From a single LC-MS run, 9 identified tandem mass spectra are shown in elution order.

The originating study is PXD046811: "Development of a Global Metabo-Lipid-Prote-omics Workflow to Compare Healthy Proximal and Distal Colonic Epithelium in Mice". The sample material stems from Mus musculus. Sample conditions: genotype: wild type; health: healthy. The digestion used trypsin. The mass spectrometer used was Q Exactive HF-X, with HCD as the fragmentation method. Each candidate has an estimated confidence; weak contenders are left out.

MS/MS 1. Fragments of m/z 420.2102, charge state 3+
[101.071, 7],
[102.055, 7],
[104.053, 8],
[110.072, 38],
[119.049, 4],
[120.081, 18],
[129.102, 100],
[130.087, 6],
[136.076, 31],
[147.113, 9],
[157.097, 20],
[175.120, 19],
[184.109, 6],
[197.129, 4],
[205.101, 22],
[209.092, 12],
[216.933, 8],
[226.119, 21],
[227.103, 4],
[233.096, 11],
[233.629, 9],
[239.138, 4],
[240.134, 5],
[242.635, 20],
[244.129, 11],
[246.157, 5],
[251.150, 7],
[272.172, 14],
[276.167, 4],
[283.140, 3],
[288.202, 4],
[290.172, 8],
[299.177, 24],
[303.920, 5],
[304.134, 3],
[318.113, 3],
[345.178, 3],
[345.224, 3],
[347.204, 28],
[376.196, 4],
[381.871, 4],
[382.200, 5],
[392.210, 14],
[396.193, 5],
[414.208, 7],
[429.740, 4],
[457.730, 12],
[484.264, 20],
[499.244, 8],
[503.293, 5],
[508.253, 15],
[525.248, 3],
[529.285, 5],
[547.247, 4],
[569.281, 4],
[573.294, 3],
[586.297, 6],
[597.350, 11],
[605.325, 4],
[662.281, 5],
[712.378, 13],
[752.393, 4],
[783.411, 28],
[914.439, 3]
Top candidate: DKTMADLHTAR
Conf.: 90%
Elemental formula: C51H87N17O18S
Mass error: -3.8 ppm
Explained intensity: 53%
Annotated peaks: imm(M) at 104.053; imm(H) at 110.072; y1 at 175.120; int. TM-CO at 205.101; b2-H2O at 226.119; b2-NH3 at 227.103; int. TM at 233.096; y4-H2O++ at 233.629; y4++ at 242.635; b2 at 244.129; y2 at 246.157; int. LH at 251.150; y5-H2O++ at 290.172; y5++ at 299.177; int. TMA at 304.134; int. MAD at 318.113; b3 at 345.178; y3 at 347.204; y10+++ at 381.871; y7++ at 392.210; parent-H2O+++ at 414.208; y8++ at 457.730; y4 at 484.264; y9-H2O++ at 499.244; y9++ at 508.253; y5 at 597.350; b6 at 662.281; y6 at 712.378; y7 at 783.411

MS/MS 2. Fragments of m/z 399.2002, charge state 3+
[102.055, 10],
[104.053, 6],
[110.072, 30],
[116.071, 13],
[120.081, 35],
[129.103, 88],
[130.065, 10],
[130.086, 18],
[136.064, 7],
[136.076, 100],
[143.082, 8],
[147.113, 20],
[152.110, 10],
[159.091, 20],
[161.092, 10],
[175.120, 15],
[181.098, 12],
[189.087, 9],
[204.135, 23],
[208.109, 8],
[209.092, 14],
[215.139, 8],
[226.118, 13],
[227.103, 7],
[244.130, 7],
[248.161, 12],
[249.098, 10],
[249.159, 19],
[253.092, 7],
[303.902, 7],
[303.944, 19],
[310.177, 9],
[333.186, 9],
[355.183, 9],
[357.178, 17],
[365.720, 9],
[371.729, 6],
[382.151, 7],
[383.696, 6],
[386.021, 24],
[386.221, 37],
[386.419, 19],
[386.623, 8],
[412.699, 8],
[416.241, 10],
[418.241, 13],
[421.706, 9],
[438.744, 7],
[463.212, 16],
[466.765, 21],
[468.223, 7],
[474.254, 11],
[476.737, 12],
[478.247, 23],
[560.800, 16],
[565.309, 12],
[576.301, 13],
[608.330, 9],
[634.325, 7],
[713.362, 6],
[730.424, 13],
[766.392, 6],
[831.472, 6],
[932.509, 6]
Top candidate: DKWSNFDRK
Conf.: 99%
Elemental formula: C53H78N16O16
Mass error: +0.5 ppm
Explained intensity: 28%
Annotated peaks: imm(F) at 120.081; y1-H2O at 129.103; y1-NH3 at 130.086; y1 at 147.113; y2++ at 152.110; imm(W) at 159.091; b2-H2O at 226.118; b2-NH3 at 227.103; b2 at 244.130; y6++ at 383.696; y3 at 418.241; y7-NH3++ at 468.223; y7++ at 476.737; y4 at 565.309; y6 at 766.392

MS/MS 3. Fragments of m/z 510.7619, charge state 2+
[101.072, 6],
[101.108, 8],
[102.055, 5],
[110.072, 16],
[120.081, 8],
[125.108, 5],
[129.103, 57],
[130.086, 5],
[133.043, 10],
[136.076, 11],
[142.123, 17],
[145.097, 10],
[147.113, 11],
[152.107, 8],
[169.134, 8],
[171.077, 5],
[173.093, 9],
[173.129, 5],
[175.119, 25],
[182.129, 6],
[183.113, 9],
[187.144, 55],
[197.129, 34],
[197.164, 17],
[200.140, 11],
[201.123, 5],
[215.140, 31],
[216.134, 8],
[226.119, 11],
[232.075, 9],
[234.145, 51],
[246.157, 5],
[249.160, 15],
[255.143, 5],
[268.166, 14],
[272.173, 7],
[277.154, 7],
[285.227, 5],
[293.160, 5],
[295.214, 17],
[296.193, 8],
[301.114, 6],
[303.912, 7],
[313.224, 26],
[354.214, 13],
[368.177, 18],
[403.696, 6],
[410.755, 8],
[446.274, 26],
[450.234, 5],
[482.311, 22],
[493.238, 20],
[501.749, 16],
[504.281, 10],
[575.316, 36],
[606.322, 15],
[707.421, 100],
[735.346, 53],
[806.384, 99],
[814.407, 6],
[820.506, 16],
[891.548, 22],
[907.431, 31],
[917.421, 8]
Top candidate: LTAC(cam)ESLAR
Conf.: 99%
Elemental formula: C41H73N13O15S
Mass error: +2.2 ppm
Explained intensity: 40%
Annotated peaks: imm(E) at 102.055; imm(C(cam)) at 133.043; y1 at 175.119; a2 at 187.144; b2-H2O at 197.129; b2 at 215.140; y2 at 246.157; b3-H2O at 268.166; y6++ at 368.177; y7++ at 403.696; y4 at 446.274; y5 at 575.316; y6 at 735.346; y7 at 806.384; y8 at 907.431
Probably co-isolated: KALPQPLPR/2 at m/z 510.32, with b2 at 200.140; y2 at 272.173; b3 at 313.224; y4 at 482.311; y6 at 707.421; y7 at 820.506; y8 at 891.548

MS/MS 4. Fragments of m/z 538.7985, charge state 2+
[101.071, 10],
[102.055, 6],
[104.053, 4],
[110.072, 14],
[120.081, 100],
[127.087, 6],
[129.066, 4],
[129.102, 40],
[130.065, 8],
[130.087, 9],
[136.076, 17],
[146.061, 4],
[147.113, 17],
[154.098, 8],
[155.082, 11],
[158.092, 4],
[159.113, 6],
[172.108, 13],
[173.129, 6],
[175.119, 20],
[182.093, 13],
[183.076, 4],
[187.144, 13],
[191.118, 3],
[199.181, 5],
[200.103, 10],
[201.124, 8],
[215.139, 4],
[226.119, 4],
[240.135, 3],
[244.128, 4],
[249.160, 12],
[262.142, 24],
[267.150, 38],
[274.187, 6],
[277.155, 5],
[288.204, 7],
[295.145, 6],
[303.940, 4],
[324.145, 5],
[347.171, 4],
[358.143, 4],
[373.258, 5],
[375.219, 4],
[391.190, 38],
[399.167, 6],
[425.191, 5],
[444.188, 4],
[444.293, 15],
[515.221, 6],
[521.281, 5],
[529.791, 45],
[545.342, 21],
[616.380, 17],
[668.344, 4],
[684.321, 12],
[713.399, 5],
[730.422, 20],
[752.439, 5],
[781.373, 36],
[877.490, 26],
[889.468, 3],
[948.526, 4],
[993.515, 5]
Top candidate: QAFNATAVVR
Conf.: 99%
Elemental formula: C47H77N15O14
Mass error: +4.6 ppm
Explained intensity: 46%
Annotated peaks: a1 at 101.071; imm(F) at 120.081; y1-NH3 at 158.092; a2 at 172.108; y1 at 175.119; b2-H2O at 182.093; b2-NH3 at 183.076; b2 at 200.103; int. ATA-H2O at 226.119; int. ATA at 244.128; y2 at 274.187; b3 at 347.171; y3 at 373.258; b4-NH3 at 444.188; y4 at 444.293; b5-NH3 at 515.221; parent-H2O++ at 529.791; y5 at 545.342; y6 at 616.380; y7-NH3 at 713.399; y7 at 730.422; y8 at 877.490; y9 at 948.526

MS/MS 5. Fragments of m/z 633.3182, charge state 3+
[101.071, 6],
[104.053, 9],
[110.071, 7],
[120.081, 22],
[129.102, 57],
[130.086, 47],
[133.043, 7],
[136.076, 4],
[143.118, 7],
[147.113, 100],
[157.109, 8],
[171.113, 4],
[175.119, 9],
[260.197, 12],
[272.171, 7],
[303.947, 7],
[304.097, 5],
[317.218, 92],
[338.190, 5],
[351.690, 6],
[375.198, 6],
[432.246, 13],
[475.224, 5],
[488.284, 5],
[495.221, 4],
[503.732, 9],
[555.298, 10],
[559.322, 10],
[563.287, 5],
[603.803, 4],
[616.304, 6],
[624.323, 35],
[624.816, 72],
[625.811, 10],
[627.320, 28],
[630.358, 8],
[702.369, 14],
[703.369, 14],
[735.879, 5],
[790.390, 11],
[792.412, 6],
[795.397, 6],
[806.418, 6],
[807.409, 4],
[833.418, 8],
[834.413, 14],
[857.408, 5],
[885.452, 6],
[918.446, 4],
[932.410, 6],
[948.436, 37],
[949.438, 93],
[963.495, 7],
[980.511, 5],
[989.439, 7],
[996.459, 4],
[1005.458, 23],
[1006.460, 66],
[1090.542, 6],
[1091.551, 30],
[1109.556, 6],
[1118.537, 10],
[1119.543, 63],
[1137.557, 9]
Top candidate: QGELLRDPAQC(cam)AAIAER
Conf.: 90%
Elemental formula: C78H132N26O27S
Mass error: -7.8 ppm
Explained intensity: 14%
Annotated peaks: a1 at 101.071; imm(C(cam)) at 133.043; y1-H2O at 157.109; y1 at 175.119; y3 at 375.198; y4 at 488.284; y5 at 559.322; parent-H2O+++ at 627.320; y6 at 630.358; y13++ at 735.879; y7 at 790.390; b7-NH3 at 795.397; y16++ at 885.452; y8 at 918.446; b9-NH3 at 963.495; b9 at 980.511; b10-NH3 at 1091.551
Probably co-isolated: RIGNNFMDGLK/2 at m/z 632.83, with y1 at 147.113; y2 at 260.197; y3 at 317.218; y4 at 432.246; b5 at 555.298; y5 at 563.287; b6 at 702.369; b8 at 948.436; b9 at 1005.458; b10 at 1118.537

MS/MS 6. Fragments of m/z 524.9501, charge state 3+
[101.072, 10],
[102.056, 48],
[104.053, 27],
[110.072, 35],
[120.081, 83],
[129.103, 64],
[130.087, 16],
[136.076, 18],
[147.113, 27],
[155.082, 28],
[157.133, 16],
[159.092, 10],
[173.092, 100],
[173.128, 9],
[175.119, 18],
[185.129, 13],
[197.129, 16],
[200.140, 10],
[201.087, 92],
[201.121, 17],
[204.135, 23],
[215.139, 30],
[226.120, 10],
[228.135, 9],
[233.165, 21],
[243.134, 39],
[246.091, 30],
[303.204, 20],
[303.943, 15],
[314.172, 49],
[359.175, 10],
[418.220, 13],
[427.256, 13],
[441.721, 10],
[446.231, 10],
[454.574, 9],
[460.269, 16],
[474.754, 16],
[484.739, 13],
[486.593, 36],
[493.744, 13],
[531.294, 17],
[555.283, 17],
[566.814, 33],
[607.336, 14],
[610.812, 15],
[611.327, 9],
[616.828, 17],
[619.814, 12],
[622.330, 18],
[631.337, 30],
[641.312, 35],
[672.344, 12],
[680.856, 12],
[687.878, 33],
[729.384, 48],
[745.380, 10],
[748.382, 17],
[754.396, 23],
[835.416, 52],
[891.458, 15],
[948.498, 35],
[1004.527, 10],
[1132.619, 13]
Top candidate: TLPNKPSERTHHR
Conf.: 90%
Elemental formula: C66H109N25O20
Mass error: +0.3 ppm
Explained intensity: 13%
Annotated peaks: imm(E) at 102.056; imm(H) at 110.072; y1 at 175.119; b2-H2O at 197.129; b2 at 215.139; y6++ at 418.220; b11-H2O++ at 622.330; b11++ at 631.337

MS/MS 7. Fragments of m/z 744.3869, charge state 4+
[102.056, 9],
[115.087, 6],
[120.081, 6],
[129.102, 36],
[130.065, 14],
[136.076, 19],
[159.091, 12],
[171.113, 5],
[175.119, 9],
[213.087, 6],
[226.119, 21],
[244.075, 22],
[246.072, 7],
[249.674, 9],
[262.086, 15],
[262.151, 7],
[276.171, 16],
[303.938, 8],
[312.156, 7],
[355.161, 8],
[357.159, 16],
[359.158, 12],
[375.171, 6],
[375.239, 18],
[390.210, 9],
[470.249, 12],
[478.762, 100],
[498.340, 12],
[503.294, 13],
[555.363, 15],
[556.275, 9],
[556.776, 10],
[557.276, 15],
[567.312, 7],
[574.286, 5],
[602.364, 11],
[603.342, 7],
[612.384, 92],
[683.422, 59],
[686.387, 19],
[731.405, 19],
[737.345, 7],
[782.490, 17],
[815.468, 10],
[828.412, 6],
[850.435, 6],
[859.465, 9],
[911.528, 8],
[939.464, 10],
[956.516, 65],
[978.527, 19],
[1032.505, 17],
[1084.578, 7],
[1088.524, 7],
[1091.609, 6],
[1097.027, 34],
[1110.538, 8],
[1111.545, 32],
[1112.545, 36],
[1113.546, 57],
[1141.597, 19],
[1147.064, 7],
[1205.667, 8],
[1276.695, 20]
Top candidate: FKVPDVPQGTETPHTWGWEVAGGPILR
Conf.: 90%
Elemental formula: C138H204N36O38
Mass error: +1.6 ppm
Explained intensity: 33%
Annotated peaks: imm(E) at 102.056; imm(F) at 120.081; imm(W) at 159.091; y1 at 175.119; y4++ at 249.674; b2 at 276.171; int. VPD at 312.156; b3 at 375.239; y4 at 498.340; y5 at 555.363; y6 at 612.384; y7 at 683.422; b6 at 686.387; y8 at 782.490; y9 at 911.528; b17++ at 939.464; b18++ at 1032.505; b19++ at 1097.027
Probably co-isolated: KIPFTDIYIGGAPQEVLQSR/3 at m/z 744.74, with y2 at 262.151; y3 at 390.210; y4 at 503.294; y5 at 602.364; y6 at 731.405; b7 at 815.468; y7 at 859.465; y8 at 956.516; b8 at 978.527; y10 at 1084.578; b9 at 1091.609; y11 at 1141.597; b12 at 1276.695

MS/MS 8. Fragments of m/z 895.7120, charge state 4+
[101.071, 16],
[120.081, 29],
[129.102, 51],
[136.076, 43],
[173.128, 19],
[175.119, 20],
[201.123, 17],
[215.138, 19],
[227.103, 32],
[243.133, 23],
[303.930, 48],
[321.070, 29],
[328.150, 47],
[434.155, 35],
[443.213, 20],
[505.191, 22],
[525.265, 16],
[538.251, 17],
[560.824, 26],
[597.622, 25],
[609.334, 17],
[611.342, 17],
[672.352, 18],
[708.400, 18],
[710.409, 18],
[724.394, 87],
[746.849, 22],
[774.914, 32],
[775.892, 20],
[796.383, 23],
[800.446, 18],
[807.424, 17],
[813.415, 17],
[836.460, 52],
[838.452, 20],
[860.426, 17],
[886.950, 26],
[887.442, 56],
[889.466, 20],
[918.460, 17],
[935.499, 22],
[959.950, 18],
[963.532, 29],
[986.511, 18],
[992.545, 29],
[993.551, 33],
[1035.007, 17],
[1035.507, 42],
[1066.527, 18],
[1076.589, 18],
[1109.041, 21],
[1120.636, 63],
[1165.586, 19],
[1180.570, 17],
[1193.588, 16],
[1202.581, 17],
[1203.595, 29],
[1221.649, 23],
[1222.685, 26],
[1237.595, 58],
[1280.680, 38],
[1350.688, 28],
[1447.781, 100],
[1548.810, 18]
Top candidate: C(cam)C(cam)LASASAVKFPEAVQAAGLTPETPAEILALEHK
Conf.: 90%
Elemental formula: C157H255N41O50S2
Mass error: +2.1 ppm
Explained intensity: 39%
Annotated peaks: imm(Q) at 101.071; imm(F) at 120.081; y1-H2O at 129.102; b2 at 321.070; int. TPE at 328.150; b3 at 434.155; b4 at 505.191; int. PEAVQ at 525.265; y10++ at 560.824; y11++ at 611.342; y6 at 710.409; y13++ at 724.394; b14++ at 746.849; y14++ at 774.914; b15++ at 796.383; b16++ at 860.426; b19++ at 959.950; y19-NH3++ at 986.511; y10 at 1120.636; y13 at 1447.781; y14 at 1548.810

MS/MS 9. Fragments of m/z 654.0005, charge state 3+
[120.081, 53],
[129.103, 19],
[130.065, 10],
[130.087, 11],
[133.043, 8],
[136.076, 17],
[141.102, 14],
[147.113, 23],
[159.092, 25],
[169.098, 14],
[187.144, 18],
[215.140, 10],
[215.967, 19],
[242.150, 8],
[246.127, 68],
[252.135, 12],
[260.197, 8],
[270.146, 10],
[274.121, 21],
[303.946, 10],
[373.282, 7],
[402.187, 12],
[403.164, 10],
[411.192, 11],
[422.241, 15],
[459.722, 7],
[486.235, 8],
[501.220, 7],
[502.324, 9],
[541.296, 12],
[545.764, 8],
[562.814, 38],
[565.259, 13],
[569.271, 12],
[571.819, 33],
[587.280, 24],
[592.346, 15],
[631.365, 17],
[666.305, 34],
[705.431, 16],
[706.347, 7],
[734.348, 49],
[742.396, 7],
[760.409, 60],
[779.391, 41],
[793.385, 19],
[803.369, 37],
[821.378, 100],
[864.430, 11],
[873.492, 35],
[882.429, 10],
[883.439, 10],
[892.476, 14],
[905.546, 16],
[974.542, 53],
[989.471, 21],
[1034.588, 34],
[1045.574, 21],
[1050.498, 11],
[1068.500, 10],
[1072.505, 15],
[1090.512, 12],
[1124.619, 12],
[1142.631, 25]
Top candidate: VSEHTQLSWILTC(cam)MVR
Conf.: 90%
Elemental formula: C85H138N24O25S2
Mass error: +4.6 ppm
Explained intensity: 15%
Annotated peaks: imm(C(cam)) at 133.043; imm(W) at 159.092; b2-H2O at 169.098; y4 at 565.259; y5 at 666.305; y6 at 779.391; b8-H2O at 864.430; b8 at 882.429; b8 13C at 883.439; y7 at 892.476; b9-H2O at 1050.498; b9 at 1068.500
Probably co-isolated: C(cam)IESLIAVFQK/2 at m/z 654.36, with y1 at 147.113; b2 at 274.121; b3 at 403.164; y3 at 422.241; y5 at 592.346; y6 at 705.431; y8 at 905.546; y9 at 1034.588